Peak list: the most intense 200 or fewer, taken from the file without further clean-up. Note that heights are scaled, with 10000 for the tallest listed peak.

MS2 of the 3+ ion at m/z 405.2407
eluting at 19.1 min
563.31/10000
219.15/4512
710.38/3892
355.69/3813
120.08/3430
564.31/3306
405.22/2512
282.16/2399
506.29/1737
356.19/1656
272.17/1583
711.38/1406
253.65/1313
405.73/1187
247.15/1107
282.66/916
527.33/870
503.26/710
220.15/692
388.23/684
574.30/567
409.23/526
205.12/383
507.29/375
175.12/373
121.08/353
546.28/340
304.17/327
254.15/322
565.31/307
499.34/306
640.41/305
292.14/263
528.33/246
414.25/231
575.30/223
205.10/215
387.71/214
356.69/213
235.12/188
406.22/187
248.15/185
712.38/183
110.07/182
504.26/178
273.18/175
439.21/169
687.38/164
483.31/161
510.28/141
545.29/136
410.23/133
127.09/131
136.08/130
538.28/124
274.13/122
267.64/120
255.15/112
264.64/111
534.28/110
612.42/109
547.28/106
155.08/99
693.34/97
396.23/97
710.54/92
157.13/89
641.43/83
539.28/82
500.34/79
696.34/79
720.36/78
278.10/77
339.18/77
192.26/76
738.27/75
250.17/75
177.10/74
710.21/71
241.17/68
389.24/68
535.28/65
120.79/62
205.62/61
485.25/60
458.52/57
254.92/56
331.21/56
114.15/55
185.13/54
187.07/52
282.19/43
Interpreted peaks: 175.12 y1 +R, 331.21 y3 +GV, 388.23 y4 +G, 503.26 y5 +D, 574.30 y6 +A, 687.38 y7 +L, 414.25 b4, 527.33 b5 +I, 640.41 b6 +L, 485.25 y5-18, 499.34 a5, 612.42 a6, 389.24 y4+i, 500.34 a5+i, 504.26 y5+i, 528.33 b5+i, 575.30 y6+i
Peptide: GRVTILADGGVR (good)
Elemental formula: C51H92N18O16
Explained intensity: 9%
Backbone bonds with an ion: 7 of 11
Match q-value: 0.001
From protein: L-lactate oxidase (GFC01_11715, A0A6N7IS66)
Observed mass: 1212.700 Da
Residues the ladder does not order: G1-T4, G10-V11

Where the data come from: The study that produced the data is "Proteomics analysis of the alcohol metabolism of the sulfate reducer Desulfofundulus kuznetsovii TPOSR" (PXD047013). The sample originates from Desulfofundulus sp. TPOSR. Conditions of this sample: strain: TPOSR (DSM 110707); genome: GCF_011393055.1; material: cells; treatment: lactate (20 mM) as electron donor; time: mid-exponential phase. Proteins were subjected to digestion with trypsin. The instrument was Orbitrap Exploris 480, and the fragmentation method was HCD.